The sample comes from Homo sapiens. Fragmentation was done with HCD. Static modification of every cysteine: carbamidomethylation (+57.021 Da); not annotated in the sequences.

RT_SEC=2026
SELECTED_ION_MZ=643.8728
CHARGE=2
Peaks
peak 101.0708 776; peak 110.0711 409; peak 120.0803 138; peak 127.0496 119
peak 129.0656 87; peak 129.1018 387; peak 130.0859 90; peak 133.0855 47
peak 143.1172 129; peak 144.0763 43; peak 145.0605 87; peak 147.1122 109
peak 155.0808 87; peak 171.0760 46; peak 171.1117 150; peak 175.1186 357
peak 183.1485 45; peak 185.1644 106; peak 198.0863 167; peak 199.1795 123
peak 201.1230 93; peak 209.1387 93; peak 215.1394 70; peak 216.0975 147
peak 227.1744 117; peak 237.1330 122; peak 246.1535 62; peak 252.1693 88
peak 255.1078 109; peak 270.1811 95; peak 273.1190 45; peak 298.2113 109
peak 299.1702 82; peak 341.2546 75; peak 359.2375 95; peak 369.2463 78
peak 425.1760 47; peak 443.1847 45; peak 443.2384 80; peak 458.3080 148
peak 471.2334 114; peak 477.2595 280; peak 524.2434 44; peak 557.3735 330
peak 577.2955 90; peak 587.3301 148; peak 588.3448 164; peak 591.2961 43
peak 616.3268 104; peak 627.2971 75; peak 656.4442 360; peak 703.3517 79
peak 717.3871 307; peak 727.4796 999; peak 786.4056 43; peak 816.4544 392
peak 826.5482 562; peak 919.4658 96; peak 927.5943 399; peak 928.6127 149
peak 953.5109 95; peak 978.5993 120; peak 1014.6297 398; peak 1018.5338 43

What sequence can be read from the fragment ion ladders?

Precursor (2+) at m/z 643.8728: neutral mass 1285.731 Da.

y ions in order from the C-terminus, measured from water plus a proton (19.018):
y1 175.1186: +156.1008 = R
y2 246.1535: +71.0349 = A
y3 359.2375: +113.0840 = L/I
y4 458.3080: +99.0705 = V
y5 557.3735: +99.0655 = V
y6 656.4442: +99.0707 = V
y7 727.4796: +71.0354 = A
y8 826.5482: +99.0686 = V
y9 927.5943: +101.0461 = T
y10 1014.6297: +87.0354 = S
Whole peptide (MH+) minus the last y ion: 272.11 = an unread stretch

From a start of one proton (1.007), the b ions read from the N-terminal end:
b2 145.0605: +144.0532 = possibly G + S (order not shown)
b3 273.1190: +128.0585 = Q

Together the steps give <144.0532>QSTVAVVVLAR, with each open stretch written as its mass. Leu and Ile weigh the same, so both are written L.

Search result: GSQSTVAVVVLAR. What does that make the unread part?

- GS: calculated 144.053, observed 144.0532
The peptide's calculated mass is 1285.735 Da.

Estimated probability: 99%
Assignments:
727.4796 → y7
101.0708 → imm Q
826.5482 → y8
927.5943 → y9
1014.6297 → y10
656.4442 → y6
175.1186 → y1
557.3735 → y5
458.3080 → y4
127.0496 → b2-H2O
298.2113 → internal-VVV
255.1078 → b3-H2O
359.2375 → y3
270.1811 → internal-VAV
145.0605 → b2
369.2463 → internal-VAVV
246.1535 → y2
443.1847 → b5-H2O
273.1190 → b3